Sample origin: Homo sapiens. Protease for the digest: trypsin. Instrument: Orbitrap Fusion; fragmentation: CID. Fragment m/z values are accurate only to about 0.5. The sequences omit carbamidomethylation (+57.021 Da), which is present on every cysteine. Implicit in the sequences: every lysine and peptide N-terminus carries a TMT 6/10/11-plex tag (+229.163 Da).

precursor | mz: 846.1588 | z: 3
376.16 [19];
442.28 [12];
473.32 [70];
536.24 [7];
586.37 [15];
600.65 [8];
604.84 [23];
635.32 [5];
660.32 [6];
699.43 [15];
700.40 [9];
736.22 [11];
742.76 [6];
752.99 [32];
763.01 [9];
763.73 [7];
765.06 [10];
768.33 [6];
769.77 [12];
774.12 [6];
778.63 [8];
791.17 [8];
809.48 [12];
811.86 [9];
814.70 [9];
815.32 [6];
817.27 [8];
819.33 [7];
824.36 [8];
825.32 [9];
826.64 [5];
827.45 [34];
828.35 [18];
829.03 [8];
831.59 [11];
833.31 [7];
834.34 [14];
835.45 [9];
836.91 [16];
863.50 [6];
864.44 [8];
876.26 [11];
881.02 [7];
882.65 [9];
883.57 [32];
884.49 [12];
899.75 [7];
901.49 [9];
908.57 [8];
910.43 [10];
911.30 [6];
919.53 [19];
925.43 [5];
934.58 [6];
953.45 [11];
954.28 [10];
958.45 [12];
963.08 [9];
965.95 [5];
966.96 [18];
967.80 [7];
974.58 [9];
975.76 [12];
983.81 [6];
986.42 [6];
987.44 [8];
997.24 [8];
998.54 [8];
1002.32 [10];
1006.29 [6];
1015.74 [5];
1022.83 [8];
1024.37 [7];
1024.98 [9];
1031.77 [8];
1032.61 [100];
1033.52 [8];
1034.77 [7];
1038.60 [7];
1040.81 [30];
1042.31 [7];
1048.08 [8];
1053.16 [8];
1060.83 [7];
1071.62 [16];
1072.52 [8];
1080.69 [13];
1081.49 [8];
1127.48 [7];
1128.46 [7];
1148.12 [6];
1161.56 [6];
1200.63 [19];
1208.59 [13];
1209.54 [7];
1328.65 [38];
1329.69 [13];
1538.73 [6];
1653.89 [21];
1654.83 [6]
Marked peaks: 376.16 [y1 +K] | 473.32 [y2 +P] | 586.37 [y3 +I] | 699.43 [y4 +L] | 883.57 [y6 +PS] | 442.28 [y6++] | 998.54 [y7 +D] | 1208.59 [y9 +PL] | 604.84 [y9++] | 660.32 [b4] | 958.45 [b7 +GQI] | 1071.62 [b8 +L] | 1200.63 [b9 +E] | 600.65 [b9++] | 1328.65 [b10 +Q] | 1538.73 [b12 +PL] | 769.77 [b12++] | 1653.89 [b13 +D] | 876.26 [b14++ +P] | 919.53 [b15++ +S] | 1032.61 [b17++ +LI] | 901.49 [y14-H2O++] | 966.96 [b16-H2O++] | 827.45 [b13++ or b6-H2O] | 910.43 [y14++ or b15-H2O++] | 700.40 [y4 13C] | 884.49 [y6 13C] | 1072.52 [b8 13C] | 1209.54 [y9 13C] | 1329.69 [b10 13C] | 1654.83 [b13 13C]
Peptide candidates:
1) ITSEGQILEQPLDPSLIPK (prob. 99%)
PTMs: only the fixed ones
Backbone bonds with an ion: 12 of 18
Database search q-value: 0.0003
Protein: Coiled-coil domain-containing protein 80 (CCDC80, Q76M96)
Organism: Homo sapiens
Measured neutral mass: 2535.455 Da